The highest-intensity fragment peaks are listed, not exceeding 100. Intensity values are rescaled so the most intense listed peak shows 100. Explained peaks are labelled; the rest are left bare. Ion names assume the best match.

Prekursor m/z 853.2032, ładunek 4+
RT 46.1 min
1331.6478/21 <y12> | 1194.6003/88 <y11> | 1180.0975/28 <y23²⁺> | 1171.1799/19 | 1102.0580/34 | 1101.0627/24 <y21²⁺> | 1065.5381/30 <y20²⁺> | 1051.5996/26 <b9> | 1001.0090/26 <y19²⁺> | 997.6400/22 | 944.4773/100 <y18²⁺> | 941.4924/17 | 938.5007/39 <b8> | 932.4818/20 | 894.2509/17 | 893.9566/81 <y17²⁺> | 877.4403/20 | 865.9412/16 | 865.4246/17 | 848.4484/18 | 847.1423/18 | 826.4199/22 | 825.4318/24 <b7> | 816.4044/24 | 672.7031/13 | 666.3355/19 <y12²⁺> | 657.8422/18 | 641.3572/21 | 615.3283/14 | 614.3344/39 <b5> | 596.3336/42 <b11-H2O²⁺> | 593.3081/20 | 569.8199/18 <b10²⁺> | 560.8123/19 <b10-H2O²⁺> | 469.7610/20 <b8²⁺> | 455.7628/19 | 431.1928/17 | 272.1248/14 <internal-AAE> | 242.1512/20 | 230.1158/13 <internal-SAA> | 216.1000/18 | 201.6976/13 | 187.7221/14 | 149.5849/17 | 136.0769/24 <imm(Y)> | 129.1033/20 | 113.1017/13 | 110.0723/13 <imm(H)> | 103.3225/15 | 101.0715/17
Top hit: SYLHIPNIISAAELTGVDAIHPGYGFLAENAR
Probability correct: 90%
PTMs: none
Elemental formula: C155H237N41O46
Theoretical neutral mass: 3408.7466 Da
Intensity explained: 57%
Bond coverage: 12 of 31
From protein: Biotin carboxylase (DEACI_2501, A0A8S0WZR5)
Location: 59-90
Taxon: Acididesulfobacillus acetoxydans
Residues whose order the peaks leave open: S1-I5, P6-N7, G16-I20, P22-R32

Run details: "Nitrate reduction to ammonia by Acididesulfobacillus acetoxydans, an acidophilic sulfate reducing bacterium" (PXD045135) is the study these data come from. Sample: Acididesulfobacillus acetoxydans. Recorded for this sample: strain: DSM 29876; material: cells; medium: anoxic basal medium with glycerol and yeast extract; time: mid-exponential phase; treatment: sulfate as electron acceptor (20 mM sulfate). The proteins were cleaved with trypsin. Fragmentation by HCD; spectra measured on Orbitrap Exploris 480.